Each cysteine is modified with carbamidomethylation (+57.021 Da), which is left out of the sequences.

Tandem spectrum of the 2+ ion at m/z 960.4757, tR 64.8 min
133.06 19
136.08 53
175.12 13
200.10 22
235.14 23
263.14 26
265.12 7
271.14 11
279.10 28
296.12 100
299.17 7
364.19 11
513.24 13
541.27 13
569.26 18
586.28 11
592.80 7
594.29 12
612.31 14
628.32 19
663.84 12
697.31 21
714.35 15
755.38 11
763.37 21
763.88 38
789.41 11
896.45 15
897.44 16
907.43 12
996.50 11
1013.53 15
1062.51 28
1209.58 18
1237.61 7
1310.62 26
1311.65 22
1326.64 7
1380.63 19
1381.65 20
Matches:
* ALTDNAQSLVNGAAQAVYN (fairly confident)
Precursor error: -0.8 ppm | Explained intensity: 57% | Cleavages seen: 6 of 18 | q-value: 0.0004 | Organism: Synechocystis sp. | Observed mass: 1918.937 Da | Residues whose order the peaks leave open: A1-A6, S8-V10, N11-A14, Q15-V17
Peak assignments:
133.06 19 y1+
136.08 53 immonium Y
175.12 13 ?
200.10 22 int. AQ
235.14 23 int. VY-CO
263.14 26 int. VY
265.12 7 ?
271.14 11 int. VNG
279.10 28 y2-NH3+
296.12 100 y2+
299.17 7 int. QAV
364.19 11 ?
513.24 13 ?
541.27 13 ?
569.26 18 b6-NH3+
586.28 11 b6+
592.80 7 ?
594.29 12 y5+
612.31 14 ?
628.32 19 ?
663.84 12 ?
697.31 21 b7-NH3+
714.35 15 b7+
755.38 11 ?
763.37 21 ?
763.88 38 ?
789.41 11 ?
896.45 15 b9-H2O+
897.44 16 b9-NH3+
907.43 12 y9+
996.50 11 b10-NH3+
1013.53 15 b10+
1062.51 28 ?
1209.58 18 ?
1237.61 7 b13-H2O+
1310.62 26 ?
1311.65 22 ?
1326.64 7 ?
1380.63 19 ?
1381.65 20 ?

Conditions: Origin (species): Synechocystis sp. PCC 6803 substr. GT-S. Sample conditions: treatment: BS3 chemical cross-linking. The protease here was trypsin. The experiment used Q Exactive HF as its mass spectrometer.